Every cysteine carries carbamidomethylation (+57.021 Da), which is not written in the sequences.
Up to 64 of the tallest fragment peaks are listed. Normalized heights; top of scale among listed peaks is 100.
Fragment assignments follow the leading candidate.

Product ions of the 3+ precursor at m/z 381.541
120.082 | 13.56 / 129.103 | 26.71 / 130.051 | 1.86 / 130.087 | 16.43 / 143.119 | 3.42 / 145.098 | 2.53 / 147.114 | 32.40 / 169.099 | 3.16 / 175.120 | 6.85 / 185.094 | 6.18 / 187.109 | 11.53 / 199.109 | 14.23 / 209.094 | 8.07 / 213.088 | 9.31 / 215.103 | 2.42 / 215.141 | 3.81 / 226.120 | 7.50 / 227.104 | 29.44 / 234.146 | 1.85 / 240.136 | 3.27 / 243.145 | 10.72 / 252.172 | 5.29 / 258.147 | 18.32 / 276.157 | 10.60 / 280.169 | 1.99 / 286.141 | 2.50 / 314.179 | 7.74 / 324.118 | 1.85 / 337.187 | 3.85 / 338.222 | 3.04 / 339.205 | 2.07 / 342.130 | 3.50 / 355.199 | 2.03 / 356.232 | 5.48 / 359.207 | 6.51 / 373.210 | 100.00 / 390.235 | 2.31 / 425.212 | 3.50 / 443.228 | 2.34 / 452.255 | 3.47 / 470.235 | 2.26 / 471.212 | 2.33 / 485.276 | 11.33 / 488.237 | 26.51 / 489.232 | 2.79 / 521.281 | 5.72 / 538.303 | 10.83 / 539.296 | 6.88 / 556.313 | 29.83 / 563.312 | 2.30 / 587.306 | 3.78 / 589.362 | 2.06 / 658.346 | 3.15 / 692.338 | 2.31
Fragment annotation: y1 +K at 147.11 | y2 +E at 276.16 | y3 +P at 373.21 | y3(2+) at 187.11 | y4 +D at 488.24 | y5 +V at 587.31 | y6 +A at 658.35 | b2 +NK at 243.15 | b3 +I at 356.23 | b4 +E at 485.28 | b5 +A at 556.31 | y1-H2O at 129.10 | y1-NH3 at 130.09 | y2-H2O at 258.15 | y3-H2O at 355.20 | y4-NH3 at 471.21 | b2-NH3 at 226.12 | b3-H2O at 338.22 | b3-NH3 at 339.21 | b5-H2O at 538.30 | int. DP-CO at 185.09 | int. PE-CO at 199.11 | int. PE-H2O at 209.09 | int. DP at 213.09 | int. VD at 215.10 | int. PE at 227.10 | int. AVD at 286.14 | int. DPE at 342.13
Shortlist:
#1 NKIEAVDPEK (0.99)
Modifications: none; Elemental formula: C49H83N13O18; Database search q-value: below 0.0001; Species: Arabidopsis thaliana; Residues whose order the peaks leave open: N1-K2

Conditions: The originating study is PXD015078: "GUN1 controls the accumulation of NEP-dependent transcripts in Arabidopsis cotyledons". Derived from Arabidopsis thaliana. Sample conditions: strain: Col-0; genotype: wild type; material: seedlings (cotyledons); treatment: lincomycin; time: 6 days after sowing; extract: soluble protein fraction. Digestion was done with trypsin. Instrument | Q Exactive.